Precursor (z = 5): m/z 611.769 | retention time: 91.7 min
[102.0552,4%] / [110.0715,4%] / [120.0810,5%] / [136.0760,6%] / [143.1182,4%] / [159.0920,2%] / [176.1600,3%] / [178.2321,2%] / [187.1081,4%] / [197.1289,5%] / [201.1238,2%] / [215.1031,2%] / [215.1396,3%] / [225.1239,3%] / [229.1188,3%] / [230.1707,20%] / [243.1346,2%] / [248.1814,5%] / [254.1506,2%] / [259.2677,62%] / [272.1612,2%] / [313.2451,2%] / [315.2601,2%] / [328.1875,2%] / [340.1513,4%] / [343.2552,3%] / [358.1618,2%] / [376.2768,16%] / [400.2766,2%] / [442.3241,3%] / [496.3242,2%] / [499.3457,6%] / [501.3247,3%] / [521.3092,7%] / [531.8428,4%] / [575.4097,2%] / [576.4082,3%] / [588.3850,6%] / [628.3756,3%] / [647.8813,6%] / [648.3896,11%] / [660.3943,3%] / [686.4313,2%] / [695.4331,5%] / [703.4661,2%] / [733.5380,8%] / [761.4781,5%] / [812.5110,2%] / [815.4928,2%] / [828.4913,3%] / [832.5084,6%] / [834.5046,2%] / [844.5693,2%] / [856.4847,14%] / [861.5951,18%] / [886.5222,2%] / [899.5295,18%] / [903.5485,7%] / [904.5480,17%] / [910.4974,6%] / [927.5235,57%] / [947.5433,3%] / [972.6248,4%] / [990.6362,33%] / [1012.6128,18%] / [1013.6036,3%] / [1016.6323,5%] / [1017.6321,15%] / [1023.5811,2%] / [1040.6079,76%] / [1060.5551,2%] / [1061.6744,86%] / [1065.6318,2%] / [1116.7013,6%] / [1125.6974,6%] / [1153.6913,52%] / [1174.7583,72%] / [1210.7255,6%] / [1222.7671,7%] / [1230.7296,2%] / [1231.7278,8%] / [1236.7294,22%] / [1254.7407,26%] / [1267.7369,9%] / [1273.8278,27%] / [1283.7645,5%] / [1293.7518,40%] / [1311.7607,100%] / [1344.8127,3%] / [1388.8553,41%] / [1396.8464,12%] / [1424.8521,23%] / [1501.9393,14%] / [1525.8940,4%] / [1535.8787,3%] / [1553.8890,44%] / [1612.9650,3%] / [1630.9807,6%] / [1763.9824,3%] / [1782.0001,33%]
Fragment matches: 376.2768 y1 +K(+229.16), 733.5380 y2 +K(+229.16), 861.5951 y3 +Q, 990.6362 y4 +E, 1061.6744 y5 +A, 1174.7583 y6 +L, 1273.8278 y7 +V, 1388.8553 y8 +D, 1501.9393 y9 +L, 1630.9807 y10 +E, 856.4847 b5, 927.5235 b6 +A, 1040.6079 b7 +I, 1153.6913 b8 +L, 1254.7407 b9 +T, 1311.7607 b10 +G, 1424.8521 b11 +I, 1553.8890 b12 +E, 1782.0001 b14 +LD, 844.5693 y3-NH3, 972.6248 y4-H2O, 1612.9650 y10-H2O, 910.4974 b6-NH3, 1023.5811 b7-NH3, 1236.7294 b9-H2O, 1293.7518 b10-H2O, 1535.8787 b12-H2O, 1763.9824 b14-H2O, 828.4913 a5, 899.5295 a6, 1012.6128 a7, 1125.6974 a8, 1283.7645 a10, 1396.8464 a11, 1525.8940 a12, 187.1081 internal-DV-CO, 197.1289 internal-LT-H2O, 201.1238 internal-EV-CO, 215.1031 internal-DV, 215.1396 internal-LT, 225.1239 internal-IE-H2O, 229.1188 internal-EV, 243.1346 internal-IE, 254.1506 internal-LTG-H2O, 272.1612 internal-LTG, 328.1875 internal-LDV, 340.1513 internal-ELD-H2O, 358.1618 internal-ELD, 102.0552 imm. E, 230.1707 whole tag
Suggested sequence: (+229.16)-REVQNAILTGIELDVLAEQK(+229.16)K(+229.16) (firm)
Modified residues: a TMT 6/10/11-plex tag on the N-terminus, a TMT 6/10/11-plex tag on K20 and a TMT 6/10/11-plex tag on K21
Elemental formula: C127[13C]12H239N32[15N]3O40
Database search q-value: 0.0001
Protein: Uncharacterized protein YutG (yutG, O32124)
Taxon: Bacillus subtilis
Neutral mass: 3053.809 Da
Residues whose order the peaks leave open: R1-N5

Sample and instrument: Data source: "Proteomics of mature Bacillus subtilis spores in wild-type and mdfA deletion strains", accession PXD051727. Organism: Bacillus subtilis PY79. Conditions of this sample: strain: PY79; material: mature spores; extract: high pH reversed-phase peptide fraction; fraction: 5. The proteins had been digested by trypsin. Acquisition instrument: Orbitrap Fusion.